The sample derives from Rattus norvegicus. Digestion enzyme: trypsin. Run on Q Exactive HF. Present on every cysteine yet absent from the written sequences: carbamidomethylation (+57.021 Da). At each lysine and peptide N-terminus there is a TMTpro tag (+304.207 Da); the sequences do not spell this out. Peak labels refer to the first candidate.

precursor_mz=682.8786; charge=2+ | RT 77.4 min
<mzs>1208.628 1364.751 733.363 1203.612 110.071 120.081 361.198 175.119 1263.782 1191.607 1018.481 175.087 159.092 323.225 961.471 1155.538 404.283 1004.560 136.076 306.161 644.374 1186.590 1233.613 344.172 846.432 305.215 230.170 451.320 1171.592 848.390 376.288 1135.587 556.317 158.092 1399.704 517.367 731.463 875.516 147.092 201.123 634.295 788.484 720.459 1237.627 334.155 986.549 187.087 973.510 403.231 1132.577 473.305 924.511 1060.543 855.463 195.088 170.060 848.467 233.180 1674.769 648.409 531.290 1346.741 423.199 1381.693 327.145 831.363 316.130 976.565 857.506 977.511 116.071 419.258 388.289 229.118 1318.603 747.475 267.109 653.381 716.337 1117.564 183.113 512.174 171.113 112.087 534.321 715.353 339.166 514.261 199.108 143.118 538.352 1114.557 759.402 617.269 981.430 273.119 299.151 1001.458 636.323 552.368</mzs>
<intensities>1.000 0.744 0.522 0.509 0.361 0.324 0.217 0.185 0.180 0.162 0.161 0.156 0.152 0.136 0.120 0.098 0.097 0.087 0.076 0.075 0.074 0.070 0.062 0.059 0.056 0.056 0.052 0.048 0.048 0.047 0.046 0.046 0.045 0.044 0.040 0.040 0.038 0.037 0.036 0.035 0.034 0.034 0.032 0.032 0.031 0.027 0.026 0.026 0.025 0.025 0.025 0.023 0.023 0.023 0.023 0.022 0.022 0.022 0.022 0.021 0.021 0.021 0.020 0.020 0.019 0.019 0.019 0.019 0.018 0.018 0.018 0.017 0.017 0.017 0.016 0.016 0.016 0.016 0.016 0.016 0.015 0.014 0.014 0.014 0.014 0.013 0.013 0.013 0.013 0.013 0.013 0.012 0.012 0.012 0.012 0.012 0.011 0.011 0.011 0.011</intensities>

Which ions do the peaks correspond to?
  112.087 R-NH3 immonium
  158.092 y1-NH3
  159.092 W immonium
  175.119 y1
  305.215 intact tag
  344.172 y2-NH3
  361.198 y2
  376.288 a1
  404.283 b1
  517.367 b2
  617.269 y5-NH3
  634.295 y5
  715.353 y6-H2O
  716.337 y6-NH3
  731.463 b4
  733.363 y6
  788.484 b5
  831.363 y7-NH3
  848.390 y7
  857.506 b6-H2O
  875.516 b6
  961.471 y8
  976.565 a7
  986.549 b7-H2O
  1004.560 b7
  1364.751 parent

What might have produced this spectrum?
{"VIDVGSEWR": 0.99}

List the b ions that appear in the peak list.
b1, b2, b4, b5, b6 and b7.

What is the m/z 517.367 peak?
Identity of m/z 517.367: b2 - the first 2 residues (VI), charge 1+.